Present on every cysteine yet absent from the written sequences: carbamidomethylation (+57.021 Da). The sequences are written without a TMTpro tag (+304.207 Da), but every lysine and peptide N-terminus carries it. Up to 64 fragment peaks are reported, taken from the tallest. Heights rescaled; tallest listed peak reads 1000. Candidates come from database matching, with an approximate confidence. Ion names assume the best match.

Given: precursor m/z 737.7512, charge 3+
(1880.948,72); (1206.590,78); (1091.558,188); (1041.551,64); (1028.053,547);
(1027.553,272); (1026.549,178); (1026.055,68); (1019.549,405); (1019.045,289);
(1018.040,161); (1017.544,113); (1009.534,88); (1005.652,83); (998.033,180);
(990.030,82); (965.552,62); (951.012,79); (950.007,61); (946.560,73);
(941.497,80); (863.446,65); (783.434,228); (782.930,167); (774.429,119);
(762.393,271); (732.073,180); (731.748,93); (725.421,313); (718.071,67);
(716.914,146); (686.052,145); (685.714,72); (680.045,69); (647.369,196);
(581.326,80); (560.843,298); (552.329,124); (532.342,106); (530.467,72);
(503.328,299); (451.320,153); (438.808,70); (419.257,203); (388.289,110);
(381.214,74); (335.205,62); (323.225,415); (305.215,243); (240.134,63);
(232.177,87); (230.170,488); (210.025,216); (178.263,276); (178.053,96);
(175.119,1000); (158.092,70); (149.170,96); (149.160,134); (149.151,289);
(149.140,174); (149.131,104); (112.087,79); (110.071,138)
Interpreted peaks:
m/z 175.119: y1+ +R
m/z 438.808: y4++ +KLR
m/z 1005.652: y5+ +E
m/z 503.328: y5++
m/z 560.843: y6++ +D
m/z 725.421: y9++ +TID
m/z 782.930: y10++ +D
m/z 419.257: b1+ +N
m/z 532.342: b2+ +L
m/z 647.369: b3+ +D
m/z 762.393: b4+ +D
m/z 863.446: b5+ +T
m/z 1091.558: b7+ +ID
m/z 1206.590: b8+ +D
m/z 158.092: y1-NH3+
m/z 552.329: y6-NH3++
m/z 716.914: y9-NH3++
m/z 774.429: y10-NH3++
m/z 731.748: precursor-H2O+++
m/z 732.073: precursor-NH3+++
m/z 112.087: imm(R-NH3)
m/z 305.215: whole tag
m/z 783.434: y10++ iso1
ID: NLDDTIDDEKLRR (90%)
Mods: only the fixed ones; Molecular formula: C81[13C]14H161N23[15N]4O32; Theoretical neutral mass: 2210.2152 Da; Error: +7.5 ppm; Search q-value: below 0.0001; Protein's organism: Mus musculus; Measured neutral mass: 2210.232 Da; Residues whose order the peaks leave open: I6-D7, K10-R12

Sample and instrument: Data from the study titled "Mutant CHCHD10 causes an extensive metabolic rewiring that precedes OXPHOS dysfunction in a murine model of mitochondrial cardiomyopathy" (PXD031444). Source species: Mus musculus. Sample details: material: heart. Protein digestion was performed with trypsin. For these measurements the instrument was Orbitrap Fusion Lumos and fragmentation was done by HCD.